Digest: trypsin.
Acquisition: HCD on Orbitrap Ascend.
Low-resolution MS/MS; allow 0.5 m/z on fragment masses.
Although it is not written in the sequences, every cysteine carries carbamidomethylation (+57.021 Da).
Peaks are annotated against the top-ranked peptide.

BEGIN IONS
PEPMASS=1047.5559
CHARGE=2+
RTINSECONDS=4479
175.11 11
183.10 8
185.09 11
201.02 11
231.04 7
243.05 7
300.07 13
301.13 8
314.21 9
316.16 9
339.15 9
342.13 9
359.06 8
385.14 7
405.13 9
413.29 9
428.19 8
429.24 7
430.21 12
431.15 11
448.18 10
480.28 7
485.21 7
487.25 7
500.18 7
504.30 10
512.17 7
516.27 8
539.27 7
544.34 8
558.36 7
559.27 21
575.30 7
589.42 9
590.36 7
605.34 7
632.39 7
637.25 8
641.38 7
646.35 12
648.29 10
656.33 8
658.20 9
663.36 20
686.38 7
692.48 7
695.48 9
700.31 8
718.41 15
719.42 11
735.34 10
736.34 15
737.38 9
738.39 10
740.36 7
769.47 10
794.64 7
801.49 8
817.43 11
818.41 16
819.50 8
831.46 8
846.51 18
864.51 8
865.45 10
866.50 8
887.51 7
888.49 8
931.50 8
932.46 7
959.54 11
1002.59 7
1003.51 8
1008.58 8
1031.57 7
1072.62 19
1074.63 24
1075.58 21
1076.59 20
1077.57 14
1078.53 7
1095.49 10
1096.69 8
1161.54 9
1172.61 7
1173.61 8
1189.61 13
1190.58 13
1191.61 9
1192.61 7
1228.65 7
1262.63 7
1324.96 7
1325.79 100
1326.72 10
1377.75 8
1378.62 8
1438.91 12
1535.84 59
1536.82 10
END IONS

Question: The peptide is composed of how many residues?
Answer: The peptide is 20 residues long.

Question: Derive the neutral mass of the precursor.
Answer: 2093.097 Da, from (m/z − 1.00728) × 2.

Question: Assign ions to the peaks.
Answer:
y1 185.09
y6 646.35
y8 846.51
y9 959.54
y10 1072.62
y12 1228.65
y13 1325.79
y13^2 663.36
y14 1438.91
b2 201.02
b3 316.16
b4 431.15
b6 656.33
b7 769.47
y2-18 314.21
y3-17 428.19
y4-17 485.21
b2-18 183.10
b5 or y5 559.27
y15 or b15 1535.84
y13 M+1 1326.72

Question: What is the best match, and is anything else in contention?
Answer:
- AEDDQPLPGVLLSLSGGLFR(+10), almost certain

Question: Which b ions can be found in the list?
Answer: b2, b3, b4, b6 and b7.

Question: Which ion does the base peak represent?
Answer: The signal at m/z 1325.79 is annotated y13: the last 13 residues (PGVLLSLSGGLFR), charge 1+.

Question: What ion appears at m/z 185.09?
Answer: m/z 185.09 is y1: the last residue (R), charge 1+.